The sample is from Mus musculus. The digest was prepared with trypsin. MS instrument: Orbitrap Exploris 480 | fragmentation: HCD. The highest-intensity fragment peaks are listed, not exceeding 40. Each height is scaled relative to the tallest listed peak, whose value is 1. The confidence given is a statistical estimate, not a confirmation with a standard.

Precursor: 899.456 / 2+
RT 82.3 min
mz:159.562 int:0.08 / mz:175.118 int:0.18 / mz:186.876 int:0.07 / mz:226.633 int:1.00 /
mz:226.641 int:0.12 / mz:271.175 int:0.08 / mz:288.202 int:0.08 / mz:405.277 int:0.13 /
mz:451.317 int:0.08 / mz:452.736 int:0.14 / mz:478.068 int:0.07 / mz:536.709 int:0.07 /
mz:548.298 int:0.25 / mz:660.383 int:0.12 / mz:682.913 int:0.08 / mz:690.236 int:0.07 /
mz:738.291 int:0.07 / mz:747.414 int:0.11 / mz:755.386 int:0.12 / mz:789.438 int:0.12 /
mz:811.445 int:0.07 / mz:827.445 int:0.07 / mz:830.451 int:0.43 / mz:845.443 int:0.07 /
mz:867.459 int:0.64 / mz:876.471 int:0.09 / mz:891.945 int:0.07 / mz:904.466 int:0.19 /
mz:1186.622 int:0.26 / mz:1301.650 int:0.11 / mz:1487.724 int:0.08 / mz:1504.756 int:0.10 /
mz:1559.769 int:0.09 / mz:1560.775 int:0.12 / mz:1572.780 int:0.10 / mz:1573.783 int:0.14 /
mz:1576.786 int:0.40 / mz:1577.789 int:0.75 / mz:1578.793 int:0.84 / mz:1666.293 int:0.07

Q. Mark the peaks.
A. 175.118: y1+, 271.175: y2-NH3+, 288.202: y2+, 405.277: a1+, 548.298: b2+, 660.383: y5+, 747.414: y6+, 789.438: b4+, 830.451: y7-CH4SO+, 867.459: precursor-CH4SO++, 876.471: a5+, 904.466: b5+, 1186.622: y10-CH4SO+, 1301.650: y11-CH4SO+

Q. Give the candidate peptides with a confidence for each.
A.
#1 (tmtpro)-QDLQDM(ox)SQMILR	0.99

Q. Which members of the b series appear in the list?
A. b2, b4 and b5.

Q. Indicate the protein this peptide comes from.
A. Protein-arginine deiminase type-2 (Padi2, Q08642), residues 184 to 195.